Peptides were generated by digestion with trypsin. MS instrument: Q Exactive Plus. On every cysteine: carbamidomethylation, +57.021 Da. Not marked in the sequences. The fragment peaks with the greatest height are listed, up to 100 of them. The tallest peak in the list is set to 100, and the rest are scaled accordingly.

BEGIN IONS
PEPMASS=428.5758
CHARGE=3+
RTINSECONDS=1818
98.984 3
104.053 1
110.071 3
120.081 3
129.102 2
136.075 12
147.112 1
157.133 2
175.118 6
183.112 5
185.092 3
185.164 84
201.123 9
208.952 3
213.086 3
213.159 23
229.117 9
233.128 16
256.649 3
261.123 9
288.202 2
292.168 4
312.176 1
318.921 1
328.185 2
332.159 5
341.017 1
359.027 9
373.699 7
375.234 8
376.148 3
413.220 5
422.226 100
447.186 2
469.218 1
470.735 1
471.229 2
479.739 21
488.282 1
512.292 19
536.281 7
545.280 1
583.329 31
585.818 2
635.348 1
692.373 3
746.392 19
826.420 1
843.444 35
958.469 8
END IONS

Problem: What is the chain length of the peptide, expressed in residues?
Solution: 11 residues long.

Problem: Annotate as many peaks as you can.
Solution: y7^2 (422.226), a2 (185.164), y7 (843.444), y5 (583.329), b2 (213.159), y8^2 (479.739), y6 (746.392), y4 (512.292), int. PY-CO (233.128), Imm-Y (136.075), int. PY (261.123), int. SL (201.123), int. ID (229.117), y3 (375.234), y8 (958.469), y9^2 (536.281), y6^2 (373.699), y1 (175.118), int. SL-H2O (183.112), int. PYA (332.159), y7-H2O^2 (413.220), y5^2 (292.168), y4^2 (256.649), int. DPY (376.148), int. DP (213.086), Imm-H (110.071), int. DP-CO (185.092), int. DPYA (447.186), y10^2 (585.818), y2 (288.202), int. VID (328.185), y8-NH3^2 (471.229), y8-H2O^2 (470.735), y7-NH3 (826.420), int. PYAH (469.218)

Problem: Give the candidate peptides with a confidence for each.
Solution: LVIDPYAHSLR
ID confidence: 99%
Not ruled out: n/a

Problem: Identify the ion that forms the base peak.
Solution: The ion y7^2 gives the peak at m/z 422.226; it corresponds to the last 7 residues (PYAHSLR), charge 2+.

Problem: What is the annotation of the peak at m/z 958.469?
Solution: That peak, m/z 958.469, is y8: the last 8 residues (DPYAHSLR), charge 1+.